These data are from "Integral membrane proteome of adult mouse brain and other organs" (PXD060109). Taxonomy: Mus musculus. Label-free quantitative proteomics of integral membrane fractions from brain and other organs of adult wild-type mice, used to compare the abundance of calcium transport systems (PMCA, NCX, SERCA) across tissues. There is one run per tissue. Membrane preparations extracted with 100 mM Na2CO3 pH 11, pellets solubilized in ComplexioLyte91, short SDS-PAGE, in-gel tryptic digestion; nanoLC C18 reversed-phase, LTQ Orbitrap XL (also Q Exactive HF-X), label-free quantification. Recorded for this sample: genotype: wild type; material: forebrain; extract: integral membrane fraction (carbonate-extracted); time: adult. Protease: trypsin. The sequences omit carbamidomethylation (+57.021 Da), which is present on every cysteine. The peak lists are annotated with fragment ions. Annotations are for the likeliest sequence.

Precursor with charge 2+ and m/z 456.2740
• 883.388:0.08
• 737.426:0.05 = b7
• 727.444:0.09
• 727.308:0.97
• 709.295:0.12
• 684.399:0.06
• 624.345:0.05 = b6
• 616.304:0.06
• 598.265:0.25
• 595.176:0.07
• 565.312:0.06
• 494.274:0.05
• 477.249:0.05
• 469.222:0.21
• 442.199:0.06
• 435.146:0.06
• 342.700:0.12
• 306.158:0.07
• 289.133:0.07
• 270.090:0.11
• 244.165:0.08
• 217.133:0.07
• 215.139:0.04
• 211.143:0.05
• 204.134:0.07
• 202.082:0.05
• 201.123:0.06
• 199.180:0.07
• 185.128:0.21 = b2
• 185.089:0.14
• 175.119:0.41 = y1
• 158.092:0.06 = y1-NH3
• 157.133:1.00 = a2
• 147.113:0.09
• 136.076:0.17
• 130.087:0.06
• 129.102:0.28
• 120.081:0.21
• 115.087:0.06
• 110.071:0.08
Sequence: LAPEGRLR
Confidence in the match: 40%